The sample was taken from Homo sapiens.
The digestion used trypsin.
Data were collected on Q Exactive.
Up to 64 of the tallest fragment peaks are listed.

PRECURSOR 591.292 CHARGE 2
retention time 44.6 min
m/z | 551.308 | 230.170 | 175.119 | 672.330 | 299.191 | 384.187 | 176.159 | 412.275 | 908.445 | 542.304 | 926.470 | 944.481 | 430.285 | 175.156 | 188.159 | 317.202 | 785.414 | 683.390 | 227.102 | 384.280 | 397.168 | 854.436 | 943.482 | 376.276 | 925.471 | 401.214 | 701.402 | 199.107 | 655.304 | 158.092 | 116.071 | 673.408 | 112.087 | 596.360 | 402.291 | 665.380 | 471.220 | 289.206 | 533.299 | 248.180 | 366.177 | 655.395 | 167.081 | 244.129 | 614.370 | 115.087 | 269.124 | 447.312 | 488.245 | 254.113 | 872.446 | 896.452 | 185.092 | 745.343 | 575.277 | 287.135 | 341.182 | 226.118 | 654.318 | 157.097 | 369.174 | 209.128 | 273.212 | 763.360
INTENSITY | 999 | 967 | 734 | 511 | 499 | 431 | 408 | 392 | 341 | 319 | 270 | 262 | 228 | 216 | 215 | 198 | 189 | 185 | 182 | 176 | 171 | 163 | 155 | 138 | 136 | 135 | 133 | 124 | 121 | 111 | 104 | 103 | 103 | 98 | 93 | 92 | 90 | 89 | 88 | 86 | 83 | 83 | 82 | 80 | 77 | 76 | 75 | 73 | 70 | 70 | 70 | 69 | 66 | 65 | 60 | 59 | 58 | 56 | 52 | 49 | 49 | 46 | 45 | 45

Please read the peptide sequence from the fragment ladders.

Precursor m/z 591.292, charge 2+, neutral mass 1180.569 Da.

Reading from the C-terminal end, the y series starts at water plus a proton (19.018):
y1 175.119: +156.101 = R
y3 401.214: +226.095 = a mass that would fit E + P
y4 488.245: +87.031 = S
y5 575.277: +87.032 = S
y6 672.330: +97.053 = P
y7 785.414: +113.084 = L/I
Going from the last y ion to the whole peptide (MH+): 396.16 = S(+79.97) with the terminal +229.16

Reading, N- to C-terminus: [+229.1629]-S[+79.9663]LPSS[gap 226.095]R (unresolved stretches are given as masses). L is written for L/I.

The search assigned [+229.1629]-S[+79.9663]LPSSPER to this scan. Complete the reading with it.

- PE: calculated 226.095, observed 226.095
Peptide mass: 1180.569 Da (calculated).

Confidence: 0.99
Peak labels: 112.087 (imm R-NH3); 158.092 (y1-NH3); 175.119 (y1); 230.170 (whole tag); 287.135 (y2-NH3); 369.174 (a1); 384.187 (y3-NH3); 397.168 (b1); 401.214 (y3); 412.275 (b2-H3PO4); 471.220 (y4-NH3); 488.245 (y4); 542.304 (precursor-H3PO4^2+); 575.277 (y5); 596.360 (b4-H3PO4); 654.318 (y6-H2O); 655.304 (y6-NH3); 672.330 (y6); 683.390 (b5-H3PO4); 763.360 (b5-H2O); 785.414 (y7)